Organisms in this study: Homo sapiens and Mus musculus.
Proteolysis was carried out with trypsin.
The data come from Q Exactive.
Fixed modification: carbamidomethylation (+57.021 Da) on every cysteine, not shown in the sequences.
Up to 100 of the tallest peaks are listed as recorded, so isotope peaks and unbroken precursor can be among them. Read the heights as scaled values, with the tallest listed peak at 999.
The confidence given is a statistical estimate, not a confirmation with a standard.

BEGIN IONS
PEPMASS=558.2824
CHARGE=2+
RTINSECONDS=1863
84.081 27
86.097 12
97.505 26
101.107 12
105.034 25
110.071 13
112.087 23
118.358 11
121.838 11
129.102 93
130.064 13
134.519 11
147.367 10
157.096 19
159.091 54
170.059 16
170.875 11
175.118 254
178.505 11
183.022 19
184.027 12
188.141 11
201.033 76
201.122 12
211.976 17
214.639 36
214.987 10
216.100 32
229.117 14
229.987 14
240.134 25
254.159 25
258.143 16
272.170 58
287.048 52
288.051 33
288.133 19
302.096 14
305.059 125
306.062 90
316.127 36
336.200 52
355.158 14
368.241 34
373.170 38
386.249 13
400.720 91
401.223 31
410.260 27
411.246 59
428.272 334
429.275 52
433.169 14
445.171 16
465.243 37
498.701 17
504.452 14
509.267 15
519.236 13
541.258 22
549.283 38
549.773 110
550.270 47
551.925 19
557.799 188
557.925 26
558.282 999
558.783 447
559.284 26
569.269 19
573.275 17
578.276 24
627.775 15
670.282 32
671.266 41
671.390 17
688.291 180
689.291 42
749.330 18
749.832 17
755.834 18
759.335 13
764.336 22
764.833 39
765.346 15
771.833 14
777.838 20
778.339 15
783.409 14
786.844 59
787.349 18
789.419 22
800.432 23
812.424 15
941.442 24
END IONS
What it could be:
1. WEEKDPRR, 99%
Modified residues: none | Precursor error: -1.5 ppm | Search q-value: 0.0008 | Observed mass: 1114.550 Da
What each peak is: 175.12 [y1], 428.27 [y3], 671.39 [y5], 336.20 [y5^2+], 800.43 [y6], 400.72 [y6^2+], 465.24 [y7^2+], 316.13 [b2], 445.17 [b3], 573.28 [b4], 688.29 [b5], 941.44 [b7], 410.26 [y3-H2O], 411.25 [y3-NH3], 783.41 [y6-NH3], 670.28 [b5-H2O], 671.27 [b5-NH3], 288.13 [a2], 549.28 [precursor-H2O^2+], 549.77 [precursor-NH3^2+], 558.28 [precursor^2+], 240.13 [internal-EK-H2O], 254.16 [internal-PR], 258.14 [internal-EK], 355.16 [internal-EKD-H2O], 373.17 [internal-EKD], 84.08 [imm K-NH3], 101.11 [imm K], 112.09 [imm R-NH3], 159.09 [imm W], 401.22 [y6^2+ 13C], 429.28 [y3 13C], 550.27 [precursor-NH3^2+ 13C], 558.78 [precursor^2+ 13C], 559.28 [precursor^2+ 13C2], 689.29 [b5 13C]